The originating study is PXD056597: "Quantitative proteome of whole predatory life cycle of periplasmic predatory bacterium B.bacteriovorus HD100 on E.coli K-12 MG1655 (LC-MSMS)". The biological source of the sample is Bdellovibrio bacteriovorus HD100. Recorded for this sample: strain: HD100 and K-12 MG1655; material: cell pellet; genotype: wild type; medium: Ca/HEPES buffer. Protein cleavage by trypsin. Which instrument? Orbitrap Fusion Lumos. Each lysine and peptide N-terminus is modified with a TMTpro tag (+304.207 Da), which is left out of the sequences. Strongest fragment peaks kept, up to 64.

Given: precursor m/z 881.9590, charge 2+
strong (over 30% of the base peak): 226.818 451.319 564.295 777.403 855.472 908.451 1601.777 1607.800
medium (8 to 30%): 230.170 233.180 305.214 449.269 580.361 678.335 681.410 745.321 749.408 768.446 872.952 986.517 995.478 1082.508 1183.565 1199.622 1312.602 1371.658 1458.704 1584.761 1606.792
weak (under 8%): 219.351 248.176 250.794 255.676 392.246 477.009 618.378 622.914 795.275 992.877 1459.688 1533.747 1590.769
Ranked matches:
* SGDNVMSSTEK, 99%
Mods: only the fixed ones | Monoisotopic mass: 1761.9064 Da | Precursor mass error: -1.7 ppm | Bonds covered: 10 of 10 | Protein's organism: Bdellovibrio bacteriovorus | Neutral mass: 1761.903 Da | Stretches of unproven order: none
Labelled peaks: 451.319 [y1], 580.361 [y2], 681.410 [y3], 768.446 [y4], 855.472 [y5], 986.517 [y6], 1199.622 [y8], 1371.658 [y10], 392.246 [b1], 449.269 [b2], 564.295 [b3], 678.335 [b4], 777.403 [b5], 908.451 [b6], 995.478 [b7], 1082.508 [b8], 1183.565 [b9], 1312.602 [b10], 749.408 [a5], 872.952 [prec-H2O²⁺], 305.214 [whole tag]